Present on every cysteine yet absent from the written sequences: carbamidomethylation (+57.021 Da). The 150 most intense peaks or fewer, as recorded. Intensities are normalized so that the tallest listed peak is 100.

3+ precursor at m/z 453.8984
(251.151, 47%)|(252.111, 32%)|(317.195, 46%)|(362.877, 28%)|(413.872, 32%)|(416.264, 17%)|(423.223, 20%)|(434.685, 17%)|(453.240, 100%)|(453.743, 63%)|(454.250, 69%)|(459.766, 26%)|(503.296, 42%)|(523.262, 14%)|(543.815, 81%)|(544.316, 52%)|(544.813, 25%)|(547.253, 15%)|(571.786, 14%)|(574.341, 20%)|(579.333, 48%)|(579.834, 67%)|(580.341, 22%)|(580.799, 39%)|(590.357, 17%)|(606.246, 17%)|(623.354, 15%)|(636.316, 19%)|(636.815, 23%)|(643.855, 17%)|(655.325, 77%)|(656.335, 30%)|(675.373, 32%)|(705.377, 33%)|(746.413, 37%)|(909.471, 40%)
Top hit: AQGGHYATASVAAR
Conf.: 0.99
Modifications: none
Chemical formula: C57H90N20O19
Precursor mass error: +3.1 ppm
Matched intensity: 28%
Bonds covered: 8 of 13
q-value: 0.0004
Source protein: Serine hydroxymethyltransferase-like domain-containing protein (MXAN_4593, Q1D3L2)
Protein positions: 141-154
Precursor neutral mass: 1358.673 Da
Residues the ladder does not order: A1-Q2, G3-H5, A12-R14
Interpreted peaks: 317.195 is y(3) | 416.264 is y(4) | 503.296 is y(5) | 574.341 is y(6) | 675.373 is y(7) | 746.413 is y(8) | 909.471 is y(9) | 580.799 is y(12)++ | 571.786 is y(12)-H2O++ | 636.316 is y(13)-NH3++ | 252.111 is internal GGH | 636.815 is y(13)-NH3++ 13C

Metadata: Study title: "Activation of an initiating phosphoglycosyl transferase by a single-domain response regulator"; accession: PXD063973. In terms of species, the sample is from Myxococcus xanthus DK 1622. The sample: strain: DK1622 background; material: cells. Digestion was done with trypsin. Which instrument and fragmentation? Orbitrap Exploris 480 and HCD.